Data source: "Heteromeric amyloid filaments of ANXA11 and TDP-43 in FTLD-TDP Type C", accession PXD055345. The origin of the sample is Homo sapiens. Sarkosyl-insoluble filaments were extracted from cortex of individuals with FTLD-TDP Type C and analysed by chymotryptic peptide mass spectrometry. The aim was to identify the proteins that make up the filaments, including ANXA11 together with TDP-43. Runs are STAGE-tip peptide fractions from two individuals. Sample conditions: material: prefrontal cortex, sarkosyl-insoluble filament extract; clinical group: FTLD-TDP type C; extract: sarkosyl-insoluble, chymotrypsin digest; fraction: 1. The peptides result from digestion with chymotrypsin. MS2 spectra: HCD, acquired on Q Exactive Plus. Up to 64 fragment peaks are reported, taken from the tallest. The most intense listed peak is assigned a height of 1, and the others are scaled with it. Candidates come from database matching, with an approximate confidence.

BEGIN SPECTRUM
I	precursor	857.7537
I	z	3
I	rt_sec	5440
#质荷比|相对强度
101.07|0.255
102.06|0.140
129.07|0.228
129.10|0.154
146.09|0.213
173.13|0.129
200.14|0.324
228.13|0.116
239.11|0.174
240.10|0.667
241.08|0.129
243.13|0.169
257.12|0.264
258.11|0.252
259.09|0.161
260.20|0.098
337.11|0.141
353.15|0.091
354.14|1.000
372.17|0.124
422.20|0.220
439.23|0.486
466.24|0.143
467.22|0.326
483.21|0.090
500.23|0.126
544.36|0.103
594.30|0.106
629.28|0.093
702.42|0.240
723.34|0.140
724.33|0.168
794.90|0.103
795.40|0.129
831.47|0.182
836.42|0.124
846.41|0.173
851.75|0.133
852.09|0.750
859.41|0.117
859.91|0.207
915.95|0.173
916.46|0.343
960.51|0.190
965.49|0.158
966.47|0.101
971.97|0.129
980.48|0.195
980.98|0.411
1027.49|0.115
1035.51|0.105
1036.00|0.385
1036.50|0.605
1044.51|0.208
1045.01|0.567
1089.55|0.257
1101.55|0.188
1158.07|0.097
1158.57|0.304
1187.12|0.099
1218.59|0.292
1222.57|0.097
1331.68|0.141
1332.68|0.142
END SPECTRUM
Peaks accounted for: 354.14 is b3-NH3; 852.09 is parent-NH3 3+; 240.10 is b2-NH3; 1036.50 is y17-NH3 2+ 13C; 980.98 is y16 2+ 13C; 1036.00 is y17-NH3 2+; 916.46 is y15 2+ 13C; 467.22 is b4-NH3; 200.14 is NI-CO internal; 1218.59 is y10; 257.12 is b2; 1089.55 is y9; 101.07 is a1; 258.11 is QE internal; 702.42 is y6; 1044.51 is y17 2+; 859.91 is y14 2+ 13C; 980.48 is y16 2+; 960.51 is y8; 831.47 is y7; 239.11 is b2-H2O; 915.95 is y15 2+; 243.13 is EL internal; 259.09 is EE internal; 466.24 is b4-H2O; 1332.68 is y11 13C; 1331.68 is y11; 723.34 is b6-H2O; 102.06 is imm E; 851.75 is parent-H2O 3+; 971.97 is y16-NH3 2+; 795.40 is y13 2+ 13C; 241.08 is EE-H2O internal; 500.23 is QELE internal; 836.42 is b7-H2O; 372.17 is ELE internal; 859.41 is y14 2+; 228.13 is NI internal; 594.30 is b5-H2O; 1035.51 is y17-H2O 2+; 794.90 is y13 2+; 544.36 is y4; 260.20 is y2; 1158.07 is y19 2+; 1222.57 is b10-H2O
Peptide candidates:
1. QQNIQELEEQLEEEESARQKL - almost certain
Mods: none
Monoisotopic mass: 2570.2460 Da
Mass error: -2.6 ppm
Backbone bonds with an ion: 14 of 20
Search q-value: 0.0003
From protein: Myosin-9 (MYH9, P35579)
Observed mass: 2570.239 Da
Residues whose order the peaks leave open: N3-I4, E9-Q10, S16-A17, R18-Q19, K20-L21